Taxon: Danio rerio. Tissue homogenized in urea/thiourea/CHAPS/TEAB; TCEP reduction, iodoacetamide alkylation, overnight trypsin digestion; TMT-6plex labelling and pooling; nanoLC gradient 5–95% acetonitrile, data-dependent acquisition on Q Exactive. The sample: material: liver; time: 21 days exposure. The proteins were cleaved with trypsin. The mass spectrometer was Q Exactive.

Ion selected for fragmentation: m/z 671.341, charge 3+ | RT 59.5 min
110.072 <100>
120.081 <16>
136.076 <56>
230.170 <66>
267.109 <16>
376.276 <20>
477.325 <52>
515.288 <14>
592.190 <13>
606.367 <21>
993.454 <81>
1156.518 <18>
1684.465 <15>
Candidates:
1. (tmt)-PGMSFEDYIHETK(tmt) - confident, 99%
PTMs: a TMT 6/10/11-plex tag on the N-terminus and a TMT 6/10/11-plex tag on K13; Elemental formula: C85[13C]8H140N18[15N]2O27S; Monoisotopic mass: 2011.0127 Da; Intensity explained: 94%; Backbone bonds with an ion: 6 of 12; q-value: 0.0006; Protein's organism: Danio rerio; Residues the ladder does not order: P1-M3, S4-D7, I9-H10
Peak annotations: 110.07 (immonium H); 120.08 (immonium F); 136.08 (immonium Y); 230.17 (whole tag); 267.11 (int. HE); 376.28 (y1); 477.33 (y2); 515.29 (b3); 606.37 (y3); 993.45 (b7); 1156.52 (b8)